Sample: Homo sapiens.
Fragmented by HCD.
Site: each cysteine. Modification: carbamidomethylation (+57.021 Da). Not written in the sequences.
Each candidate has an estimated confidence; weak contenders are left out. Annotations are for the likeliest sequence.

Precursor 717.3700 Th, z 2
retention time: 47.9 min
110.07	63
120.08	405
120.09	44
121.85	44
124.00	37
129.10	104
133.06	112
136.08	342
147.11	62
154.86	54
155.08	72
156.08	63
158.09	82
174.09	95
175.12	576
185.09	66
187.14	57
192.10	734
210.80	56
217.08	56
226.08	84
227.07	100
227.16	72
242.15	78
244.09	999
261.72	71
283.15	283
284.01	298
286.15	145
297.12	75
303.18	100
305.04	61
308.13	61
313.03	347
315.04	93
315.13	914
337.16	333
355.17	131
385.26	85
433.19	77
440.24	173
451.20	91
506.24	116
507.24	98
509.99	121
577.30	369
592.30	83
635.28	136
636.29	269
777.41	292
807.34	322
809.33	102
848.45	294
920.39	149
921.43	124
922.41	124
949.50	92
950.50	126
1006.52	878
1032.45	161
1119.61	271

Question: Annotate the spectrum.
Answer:
y1: 175.12
y2: 303.18
y3: 440.24
y4: 577.30
y6: 777.41
y7: 848.45
y8: 949.50
y9: 1006.52
y10: 1119.61
b2: 244.09
b3: 315.13
y1-NH3: 158.09
y2-NH3: 286.15
b2-H2O: 226.08
b2-NH3: 227.07
b3-H2O: 297.12
imm(H): 110.07

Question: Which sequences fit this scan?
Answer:
1. DQALGTASLHHQR (0.99)

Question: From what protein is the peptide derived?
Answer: Potassium voltage-gated channel subfamily A member 5 (KCNA5, P22460), residues 109 to 121.

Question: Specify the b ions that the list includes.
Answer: b2 and b3.

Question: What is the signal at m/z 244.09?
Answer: The identity of the m/z 244.09 peak is b2: the first 2 residues (DQ), charge 1+.